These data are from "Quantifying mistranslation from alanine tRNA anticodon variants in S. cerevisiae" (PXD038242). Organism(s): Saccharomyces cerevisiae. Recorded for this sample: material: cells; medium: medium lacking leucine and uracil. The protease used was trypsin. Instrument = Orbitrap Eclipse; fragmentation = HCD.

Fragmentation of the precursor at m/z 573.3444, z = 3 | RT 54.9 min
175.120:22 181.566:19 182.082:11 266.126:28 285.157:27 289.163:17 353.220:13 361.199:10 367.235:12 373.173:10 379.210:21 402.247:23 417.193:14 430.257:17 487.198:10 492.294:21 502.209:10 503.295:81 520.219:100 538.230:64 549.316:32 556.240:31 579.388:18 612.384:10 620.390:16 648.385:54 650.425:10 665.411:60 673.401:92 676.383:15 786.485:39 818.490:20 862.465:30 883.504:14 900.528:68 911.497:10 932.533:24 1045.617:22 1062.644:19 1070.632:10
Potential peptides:
  HQILGVK(ac)NLK(ac)TLNR, probability 90%
Theoretical neutral mass: 1716.9999 Da | Precursor mass error: +6.7 ppm | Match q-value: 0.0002 | Precursor neutral mass: 1717.011 Da | Stretches of unproven order: H1-Q2
Labelled peaks:
mz,ion
175.120,y1
266.126,b2
285.157,internal-K(ac)N
289.163,y2
361.199,b3-H2O
379.210,b3
402.247,y3
492.294,b4
503.295,y4
549.316,b5
620.390,a6
648.385,b6
673.401,y5
786.485,y6
818.490,b7
883.504,y7-NH3
900.528,y7
932.533,b8
1045.617,b9
1070.632,y8